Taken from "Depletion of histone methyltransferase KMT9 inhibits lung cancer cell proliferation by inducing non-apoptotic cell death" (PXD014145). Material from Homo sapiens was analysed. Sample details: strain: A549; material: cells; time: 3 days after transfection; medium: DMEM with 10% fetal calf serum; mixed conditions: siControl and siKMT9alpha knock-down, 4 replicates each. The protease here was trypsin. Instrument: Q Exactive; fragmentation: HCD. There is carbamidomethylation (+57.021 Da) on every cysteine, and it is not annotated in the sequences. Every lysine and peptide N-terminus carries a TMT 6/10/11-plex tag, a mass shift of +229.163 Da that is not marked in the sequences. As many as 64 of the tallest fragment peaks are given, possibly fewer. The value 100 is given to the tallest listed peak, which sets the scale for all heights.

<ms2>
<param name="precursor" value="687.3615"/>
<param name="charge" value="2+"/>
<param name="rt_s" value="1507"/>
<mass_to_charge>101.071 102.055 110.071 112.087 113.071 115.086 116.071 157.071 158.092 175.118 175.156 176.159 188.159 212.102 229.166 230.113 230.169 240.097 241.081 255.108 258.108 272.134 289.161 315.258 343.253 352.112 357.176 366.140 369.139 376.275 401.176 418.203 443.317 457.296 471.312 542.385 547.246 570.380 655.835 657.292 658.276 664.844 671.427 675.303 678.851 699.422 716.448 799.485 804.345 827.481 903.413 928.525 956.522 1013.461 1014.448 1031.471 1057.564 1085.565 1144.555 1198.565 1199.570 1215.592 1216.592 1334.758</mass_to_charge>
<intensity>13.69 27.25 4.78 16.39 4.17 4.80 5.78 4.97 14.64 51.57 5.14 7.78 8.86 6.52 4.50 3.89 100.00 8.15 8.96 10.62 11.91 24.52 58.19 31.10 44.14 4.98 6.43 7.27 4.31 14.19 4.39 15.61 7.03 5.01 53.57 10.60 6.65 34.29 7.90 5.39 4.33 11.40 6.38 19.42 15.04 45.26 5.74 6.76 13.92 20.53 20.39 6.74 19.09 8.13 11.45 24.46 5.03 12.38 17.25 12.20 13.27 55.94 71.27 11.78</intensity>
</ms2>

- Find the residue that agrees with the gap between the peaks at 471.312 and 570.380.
  The match is valine (V): gap 99.068, residue mass 99.068.

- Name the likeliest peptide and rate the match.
  #1 LQVEQEENR (90%)

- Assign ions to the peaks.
  230.169: tag ion; 289.161: y2+; 471.312: b2+; 175.118: y1+; 699.422: b4+; 343.253: b1+; 570.380: b3+; 315.258: a1+; 102.055: Imm-E; 272.134: y2-NH3+; 1031.471: y8+; 827.481: b5+; 903.413: y7+; 675.303: y5+; 956.522: b6+; 112.087: Imm-R-NH3; 418.203: y3+; 678.851: precursor-NH3++; 158.092: y1-NH3+; 804.345: y6+; 101.071: Imm-Q; 1085.565: b7+; 258.108: int EQ; 1014.448: y8-NH3+; 542.385: a3+; 240.097: int EQ-H2O; 1013.461: y8-H2O+; 443.317: a2+; 799.485: a5+; 928.525: a6+; 547.246: y4+; 357.176: int QVE; 671.427: a4+; 657.292: y5-H2O+; 1057.564: a7+; 401.176: y3-NH3+; 658.276: y5-NH3+; 230.113: int EQ-CO

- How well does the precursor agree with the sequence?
  m/z calculated: 687.3648. Resulting error: -4.7 ppm.

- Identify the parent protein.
  Anaphase-promoting complex subunit 1 (ANAPC1, Q9H1A4), residues 906 to 914.

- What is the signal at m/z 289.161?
  Peak at m/z 289.161, assigned y2+: the last 2 residues (NR), charge 1+.